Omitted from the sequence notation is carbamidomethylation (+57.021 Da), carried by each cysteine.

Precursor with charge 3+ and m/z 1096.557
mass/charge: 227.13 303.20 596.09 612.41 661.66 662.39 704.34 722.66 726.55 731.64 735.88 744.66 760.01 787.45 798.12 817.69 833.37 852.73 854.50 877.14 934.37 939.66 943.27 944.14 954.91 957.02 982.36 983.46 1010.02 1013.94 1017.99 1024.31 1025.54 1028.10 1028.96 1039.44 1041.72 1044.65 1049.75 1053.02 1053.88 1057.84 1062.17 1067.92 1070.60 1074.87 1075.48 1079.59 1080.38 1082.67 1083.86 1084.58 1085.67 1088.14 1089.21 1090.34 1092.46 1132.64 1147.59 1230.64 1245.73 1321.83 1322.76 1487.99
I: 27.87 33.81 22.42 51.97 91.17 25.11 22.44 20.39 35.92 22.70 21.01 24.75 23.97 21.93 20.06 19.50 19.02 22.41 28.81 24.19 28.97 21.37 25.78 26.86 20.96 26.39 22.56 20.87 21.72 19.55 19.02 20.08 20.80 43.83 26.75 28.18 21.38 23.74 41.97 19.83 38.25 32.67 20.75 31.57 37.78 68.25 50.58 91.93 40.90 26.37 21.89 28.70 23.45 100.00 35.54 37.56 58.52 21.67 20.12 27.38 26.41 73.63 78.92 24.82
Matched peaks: 303.20 -> y2, 612.41 -> y5, 726.55 -> y6, 744.66 -> b14^2, 854.50 -> y7, 1025.54 -> b10-H2O, 1079.59 -> y18^2, 1322.76 -> y11
Possible identities:
1. KLDLDNSGSLSVEEFMSLPELQ[+0.9840]QNPLVQR, 0.35
2. KLDLDN[+0.9840]SGSLSVEEFMSLPELQQNPLVQR, 0.30
3. KLDLDNSGSLSVEEFMSLPELQQNPLVQR with an M+1 precursor, 0.15
4. something else, 0.20

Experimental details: The biological material was derived from Mus musculus. The peptides result from digestion with trypsin. The instrument in this experiment was Orbitrap Fusion ETD; ions were fragmented by HCD. MS2 resolution: low (0.5 m/z tolerance).